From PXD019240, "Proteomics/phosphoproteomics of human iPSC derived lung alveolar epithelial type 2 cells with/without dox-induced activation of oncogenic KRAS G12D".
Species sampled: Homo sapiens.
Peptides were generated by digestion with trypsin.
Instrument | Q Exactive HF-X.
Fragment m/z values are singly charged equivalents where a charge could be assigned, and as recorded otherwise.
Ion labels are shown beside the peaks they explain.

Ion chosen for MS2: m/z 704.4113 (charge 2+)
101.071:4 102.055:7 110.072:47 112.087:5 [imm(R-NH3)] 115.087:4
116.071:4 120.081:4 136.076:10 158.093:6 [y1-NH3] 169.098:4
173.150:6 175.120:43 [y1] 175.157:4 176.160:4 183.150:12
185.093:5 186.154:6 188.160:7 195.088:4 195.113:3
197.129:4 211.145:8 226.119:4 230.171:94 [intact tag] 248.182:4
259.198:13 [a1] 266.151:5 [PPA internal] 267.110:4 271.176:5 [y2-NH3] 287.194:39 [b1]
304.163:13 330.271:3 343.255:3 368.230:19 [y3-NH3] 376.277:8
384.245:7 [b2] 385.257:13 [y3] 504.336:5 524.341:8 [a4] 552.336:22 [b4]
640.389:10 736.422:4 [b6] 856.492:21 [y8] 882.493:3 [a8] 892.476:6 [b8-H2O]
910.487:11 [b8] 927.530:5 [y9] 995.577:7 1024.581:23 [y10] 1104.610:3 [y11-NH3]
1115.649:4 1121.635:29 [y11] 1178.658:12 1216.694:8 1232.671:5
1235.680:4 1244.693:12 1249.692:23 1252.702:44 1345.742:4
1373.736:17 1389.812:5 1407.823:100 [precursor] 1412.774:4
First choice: [TMT6plex]-GPPAPSSSLPIR, probability 0.99
Calculated mass: 1406.8085 Da
Precursor mass error: -0.3 ppm
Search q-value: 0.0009
Organism: Homo sapiens
Observed mass: 1406.808 Da
Residues the ladder does not order: P5-S6, P10-I11